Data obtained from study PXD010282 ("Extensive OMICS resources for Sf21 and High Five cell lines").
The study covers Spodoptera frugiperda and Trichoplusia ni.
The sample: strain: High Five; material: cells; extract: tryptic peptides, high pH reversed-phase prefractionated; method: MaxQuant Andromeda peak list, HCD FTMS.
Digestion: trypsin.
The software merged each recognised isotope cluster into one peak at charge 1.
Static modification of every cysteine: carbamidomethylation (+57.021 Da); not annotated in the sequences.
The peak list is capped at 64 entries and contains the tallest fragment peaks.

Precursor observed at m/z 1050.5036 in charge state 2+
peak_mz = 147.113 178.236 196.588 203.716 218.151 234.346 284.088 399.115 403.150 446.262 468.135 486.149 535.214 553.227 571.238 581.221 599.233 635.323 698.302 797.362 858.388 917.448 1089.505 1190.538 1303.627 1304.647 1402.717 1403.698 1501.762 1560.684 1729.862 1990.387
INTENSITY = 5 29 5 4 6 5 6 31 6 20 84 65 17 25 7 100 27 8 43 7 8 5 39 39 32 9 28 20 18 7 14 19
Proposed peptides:
1) [Gln->pyro-Glu]-QGDDSIVVITGDEENVLDAK (confidence 99%)
Mods: cyclisation to pyroglutamate on the N-terminus
Molecular formula: C88H142N22O37
Calculated monoisotopic mass: 2098.9906 Da
Backbone bonds with an ion: 12 of 19
Species: Trichoplusia ni
Neutral mass: 2098.993 Da
Stretches of unproven order: Q1-D3, G11-D12, E13-V16, L17-D18
Fragment assignments: y1 = 147.11; y2 = 218.15; y4 = 446.26; y8 = 917.45; y10 = 1089.51; y11 = 1190.54; y12 = 1303.63; y13 = 1402.72; y14 = 1501.76; b3 = 284.09; b4 = 399.12; b5 = 486.15; b6 = 599.23; b7 = 698.30; b8 = 797.36; b5-18 = 468.14; b6-18 = 581.22; a6 = 571.24